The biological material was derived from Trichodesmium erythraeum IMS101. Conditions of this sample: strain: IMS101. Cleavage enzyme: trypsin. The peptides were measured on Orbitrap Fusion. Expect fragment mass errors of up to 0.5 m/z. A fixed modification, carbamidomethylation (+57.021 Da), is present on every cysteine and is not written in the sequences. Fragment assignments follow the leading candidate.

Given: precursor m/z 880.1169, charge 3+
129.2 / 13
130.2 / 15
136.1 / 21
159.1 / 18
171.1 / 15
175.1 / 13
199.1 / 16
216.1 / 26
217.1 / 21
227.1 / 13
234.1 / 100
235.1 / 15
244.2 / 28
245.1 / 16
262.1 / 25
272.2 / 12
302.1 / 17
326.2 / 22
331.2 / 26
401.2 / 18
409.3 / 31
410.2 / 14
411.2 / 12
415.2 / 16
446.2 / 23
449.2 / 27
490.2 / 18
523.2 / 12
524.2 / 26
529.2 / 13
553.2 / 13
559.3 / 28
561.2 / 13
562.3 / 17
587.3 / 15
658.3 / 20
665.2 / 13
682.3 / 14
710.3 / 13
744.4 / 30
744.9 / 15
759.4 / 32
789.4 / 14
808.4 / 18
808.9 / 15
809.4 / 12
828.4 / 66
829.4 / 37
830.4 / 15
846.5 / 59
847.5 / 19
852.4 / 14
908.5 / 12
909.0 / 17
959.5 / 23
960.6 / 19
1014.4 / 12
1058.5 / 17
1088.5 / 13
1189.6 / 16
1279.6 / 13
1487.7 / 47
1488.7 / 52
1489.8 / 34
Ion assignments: y2 +PK at 244.2, y3 +S at 331.2, y4 +D at 446.2, y5 +I at 559.3, y6 +V at 658.3, y7 +T at 759.4, y8 +S at 846.5, y9 +I at 959.5, y10 +E at 1088.5, y14 at 1487.7, y15++ +K at 808.4, y16++ +S at 852.4, y17++ +L at 909.0, y19++ +WL at 1058.5, b2 +NF at 262.1, b3 +F at 409.3, b4 +D at 524.2, b5 +W at 710.3, y2-NH3 at 227.1, y8-H2O at 828.4, a2 at 234.1, a5 or b11++ at 682.3, y14++ or y20+++ at 744.4, imm(W) at 159.1, y8-H2O isotope at 829.4, y8 isotope at 847.5, y14 isotope at 1488.7
First choice: NFFDWLLSKPNSTEISTVIDSPK
Estimated probability: 0.99
Chemical formula: C121H184N28O38 | Calculated mass: 2637.3326 Da | Error: -1.4 ppm | Explained intensity: 57% | Bonds covered: 17 of 22 | Protein: PatU (Tery_0160, Q11A20) | Protein positions: 15-37 | Measured neutral mass: 2637.329 Da | Residues whose order the peaks leave open: N1-F2, P10-T13, P22-K23